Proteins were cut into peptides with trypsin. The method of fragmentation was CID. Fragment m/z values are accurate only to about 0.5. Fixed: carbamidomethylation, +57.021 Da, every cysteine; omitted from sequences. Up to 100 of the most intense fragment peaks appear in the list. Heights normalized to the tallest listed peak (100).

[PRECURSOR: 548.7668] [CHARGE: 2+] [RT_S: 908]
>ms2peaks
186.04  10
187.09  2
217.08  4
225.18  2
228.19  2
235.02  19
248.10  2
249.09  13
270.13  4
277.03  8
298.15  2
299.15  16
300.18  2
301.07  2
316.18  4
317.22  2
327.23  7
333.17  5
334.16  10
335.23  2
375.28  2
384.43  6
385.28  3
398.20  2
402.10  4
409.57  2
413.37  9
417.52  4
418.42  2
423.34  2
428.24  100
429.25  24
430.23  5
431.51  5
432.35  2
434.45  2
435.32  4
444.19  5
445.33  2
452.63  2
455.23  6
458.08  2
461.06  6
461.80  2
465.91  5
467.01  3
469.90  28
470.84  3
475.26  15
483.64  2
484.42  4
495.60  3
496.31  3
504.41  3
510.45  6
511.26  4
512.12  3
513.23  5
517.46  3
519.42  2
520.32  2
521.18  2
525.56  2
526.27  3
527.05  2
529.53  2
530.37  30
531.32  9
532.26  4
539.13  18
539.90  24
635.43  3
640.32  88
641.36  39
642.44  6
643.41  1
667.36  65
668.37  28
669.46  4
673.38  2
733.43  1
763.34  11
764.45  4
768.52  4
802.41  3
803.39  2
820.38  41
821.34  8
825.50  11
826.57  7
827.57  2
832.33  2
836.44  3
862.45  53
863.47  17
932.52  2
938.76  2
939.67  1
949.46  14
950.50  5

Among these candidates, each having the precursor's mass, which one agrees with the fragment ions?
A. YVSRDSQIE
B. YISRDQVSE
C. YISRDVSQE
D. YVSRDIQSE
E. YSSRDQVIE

The answer is YISRDQVSE, option B.

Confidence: secure, 99%
Fragment annotation: 862.45 -> b7, 820.38 -> y7, 539.90 -> parent-18(2+), 235.02 -> y2, 863.47 -> b7 13C, 475.26 -> b8(2+), 949.46 -> b8, 249.09 -> a2, 763.34 -> b6, 334.16 -> y3, 821.34 -> y7 13C, 950.50 -> b8 13C, 444.19 -> y4-18, 217.08 -> y2-18, 764.45 -> b6 13C, 316.18 -> y3-18, 802.41 -> y7-18, 635.43 -> b5, 520.32 -> b4, 445.33 -> y4-18 13C